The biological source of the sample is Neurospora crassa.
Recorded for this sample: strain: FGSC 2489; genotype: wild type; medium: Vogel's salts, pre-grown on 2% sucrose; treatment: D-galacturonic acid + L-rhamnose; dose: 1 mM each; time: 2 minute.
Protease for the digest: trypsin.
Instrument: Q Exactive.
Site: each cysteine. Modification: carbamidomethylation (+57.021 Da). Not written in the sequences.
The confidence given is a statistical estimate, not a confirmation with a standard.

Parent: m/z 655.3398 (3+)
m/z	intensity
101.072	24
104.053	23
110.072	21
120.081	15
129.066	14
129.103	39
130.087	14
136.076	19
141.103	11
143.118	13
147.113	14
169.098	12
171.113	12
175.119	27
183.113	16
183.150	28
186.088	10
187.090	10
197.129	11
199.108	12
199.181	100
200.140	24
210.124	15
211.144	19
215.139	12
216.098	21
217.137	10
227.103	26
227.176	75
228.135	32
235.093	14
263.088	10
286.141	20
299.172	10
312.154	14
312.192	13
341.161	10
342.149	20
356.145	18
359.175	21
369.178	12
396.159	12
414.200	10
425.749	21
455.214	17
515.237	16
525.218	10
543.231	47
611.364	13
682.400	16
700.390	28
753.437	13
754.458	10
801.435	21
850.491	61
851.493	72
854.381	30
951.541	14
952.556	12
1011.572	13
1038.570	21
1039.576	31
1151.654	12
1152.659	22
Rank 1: SGGHGFPVDVPLTPEEVVK (confidence 90%)
Modifications: none
Elemental formula: C89H138N22O28
Calculated mass: 1963.0051 Da
Matched intensity: 21%
Bond coverage: 7 of 18
Species: Neurospora crassa
Neutral mass: 1962.998 Da
Residues the ladder does not order: S1-G5, P7-D9, P11-L12, P14-V18
Peak assignments: 110.072 is imm. H, 120.081 is imm. F, 129.103 is y1-H2O, 130.087 is y1-NH3, 147.113 is y1, 396.159 is b5, 515.237 is a6, 525.218 is b6-H2O, 543.231 is b6, 700.390 is y6, 801.435 is y7, 854.381 is b9, 1011.572 is y9